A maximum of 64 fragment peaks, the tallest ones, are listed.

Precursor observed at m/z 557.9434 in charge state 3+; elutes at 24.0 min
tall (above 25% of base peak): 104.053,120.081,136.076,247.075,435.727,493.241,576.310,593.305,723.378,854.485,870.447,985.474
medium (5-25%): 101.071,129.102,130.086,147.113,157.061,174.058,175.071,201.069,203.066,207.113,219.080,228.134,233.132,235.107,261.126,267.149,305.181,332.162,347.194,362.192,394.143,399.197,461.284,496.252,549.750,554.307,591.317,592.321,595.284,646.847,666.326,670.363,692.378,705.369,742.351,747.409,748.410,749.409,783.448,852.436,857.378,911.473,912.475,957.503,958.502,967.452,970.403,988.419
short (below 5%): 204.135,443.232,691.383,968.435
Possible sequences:
- AYFNDGAQLVPPHDK [90%]
Mods: none | Monoisotopic mass: 1670.8053 Da | Mass error: +1.9 ppm | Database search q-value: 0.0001 | From protein: Phosphoglucomutase/phosphomannomutase alpha/beta/alpha domain I (Amuc_0155, B2ULV5) | Protein positions: 208-222 | Precursor neutral mass: 1670.808 Da
Ions assigned:
  101.071 immonium Q
  120.081 immonium F
  129.102 y1-H2O
  130.086 y1-NH3
  136.076 immonium Y
  147.113 y1
  207.113 a2
  235.107 b2
  399.197 y3
  496.252 y4
  593.305 y5
  692.378 y6
Likely co-fragmented peptide: MDFFDRTGK (2+, m/z 558.76): y2 204.135, b2 247.075, y3 305.181, b3 394.143, y4 461.284, y5 576.310, y6 723.378, y7 870.447, b8 970.403, y8 985.474

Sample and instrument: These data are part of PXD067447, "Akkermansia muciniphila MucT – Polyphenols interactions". organism=Akkermansia muciniphila ATCC BAA-835. Protease: trypsin. The measurements used Orbitrap Exploris 480 as the mass spectrometer and HCD for fragmentation.